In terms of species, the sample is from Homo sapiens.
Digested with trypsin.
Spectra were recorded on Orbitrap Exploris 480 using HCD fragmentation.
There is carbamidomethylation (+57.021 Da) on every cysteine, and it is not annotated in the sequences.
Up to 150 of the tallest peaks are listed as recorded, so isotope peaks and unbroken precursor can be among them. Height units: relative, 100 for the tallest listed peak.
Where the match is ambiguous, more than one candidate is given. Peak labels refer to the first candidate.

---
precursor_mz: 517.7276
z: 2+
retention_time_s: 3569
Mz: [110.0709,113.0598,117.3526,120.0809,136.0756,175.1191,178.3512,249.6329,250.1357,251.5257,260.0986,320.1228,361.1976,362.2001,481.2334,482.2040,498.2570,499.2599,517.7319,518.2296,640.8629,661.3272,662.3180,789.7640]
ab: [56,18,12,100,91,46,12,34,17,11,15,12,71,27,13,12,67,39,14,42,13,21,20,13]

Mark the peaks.
175.1191 y1+ | 361.1976 y2+ | 498.2570 y3+ | 661.3272 y4+ | 481.2334 y3-NH3+ | 110.0709 imm H | 120.0809 imm F | 136.0756 imm Y | 362.2001 y2+ isotope | 499.2599 y3+ isotope

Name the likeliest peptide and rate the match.
#1 (-17.03)-QDFYHWR - very strong

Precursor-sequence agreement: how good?
Since the calculated m/z is 517.7276, the error works out to 0.0 ppm.

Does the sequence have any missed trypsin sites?
None.

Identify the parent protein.
Arachidonate 12-lipoxygenase, 12R-type (ALOX12B, O75342), residues 141 to 147.